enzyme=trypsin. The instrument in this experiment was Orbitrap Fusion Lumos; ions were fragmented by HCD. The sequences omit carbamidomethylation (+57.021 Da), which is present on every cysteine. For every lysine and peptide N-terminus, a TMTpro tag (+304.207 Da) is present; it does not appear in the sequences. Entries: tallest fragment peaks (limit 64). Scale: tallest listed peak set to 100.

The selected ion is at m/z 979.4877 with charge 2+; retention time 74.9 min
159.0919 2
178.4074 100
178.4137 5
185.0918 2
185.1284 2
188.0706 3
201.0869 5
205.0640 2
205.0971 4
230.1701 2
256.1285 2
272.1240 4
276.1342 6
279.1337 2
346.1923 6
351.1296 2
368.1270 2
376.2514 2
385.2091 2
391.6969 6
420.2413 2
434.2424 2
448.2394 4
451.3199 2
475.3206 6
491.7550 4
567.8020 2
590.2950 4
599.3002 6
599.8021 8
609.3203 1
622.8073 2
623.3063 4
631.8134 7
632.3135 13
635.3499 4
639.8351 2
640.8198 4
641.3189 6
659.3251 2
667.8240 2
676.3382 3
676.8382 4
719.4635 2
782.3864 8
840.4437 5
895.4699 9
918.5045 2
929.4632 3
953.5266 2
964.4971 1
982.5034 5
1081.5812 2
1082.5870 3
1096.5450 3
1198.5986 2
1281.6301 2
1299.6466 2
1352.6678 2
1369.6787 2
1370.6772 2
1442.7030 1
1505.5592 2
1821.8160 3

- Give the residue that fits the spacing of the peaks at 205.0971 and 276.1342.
  The step is 71.0371; alanine (A) has residue mass 71.0371 and matches it.

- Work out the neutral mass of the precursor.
  1956.961 Da, which is the difference m/z − 1.00728 multiplied by 2.

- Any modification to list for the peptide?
  Yes, this peptide has oxidation on M4.

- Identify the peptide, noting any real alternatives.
    AVCM(+15.99)LSNTTAIAEAW	secure

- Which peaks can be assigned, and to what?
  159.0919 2 immonium W
178.4074 100 ?
178.4137 5 ?
185.0918 2 ?
185.1284 2 ?
188.0706 3 ?
201.0869 5 ?
205.0640 2 ?
205.0971 4 y1
230.1701 2 ?
256.1285 2 ?
272.1240 4 ?
276.1342 6 y2
279.1337 2 ?
346.1923 6 ?
351.1296 2 ?
368.1270 2 ?
376.2514 2 b1
385.2091 2 ?
391.6969 6 ?
420.2413 2 ?
434.2424 2 ?
448.2394 4 ?
451.3199 2 ?
475.3206 6 b2
491.7550 4 ?
567.8020 2 ?
590.2950 4 ?
599.3002 6 ?
599.8021 8 ?
609.3203 1 ?
622.8073 2 ?
623.3063 4 ?
631.8134 7 ?
632.3135 13 ?
635.3499 4 b3
639.8351 2 ?
640.8198 4 ?
641.3189 6 ?
659.3251 2 ?
667.8240 2 ?
676.3382 3 ?
676.8382 4 ?
719.4635 2 ?
782.3864 8 b4
840.4437 5 ?
895.4699 9 b5
918.5045 2 b6-CH4SO
929.4632 3 ?
953.5266 2 ?
964.4971 1 b6-H2O
982.5034 5 b6
1081.5812 2 ?
1082.5870 3 ?
1096.5450 3 b7
1198.5986 2 ?
1281.6301 2 ?
1299.6466 2 ?
1352.6678 2 ?
1369.6787 2 b10
1370.6772 2 b10+i
1442.7030 1 ?
1505.5592 2 ?
1821.8160 3 ?

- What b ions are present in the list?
  b1, b2, b3, b4, b5, b6, b7 and b10.

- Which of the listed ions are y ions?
  y1 and y2.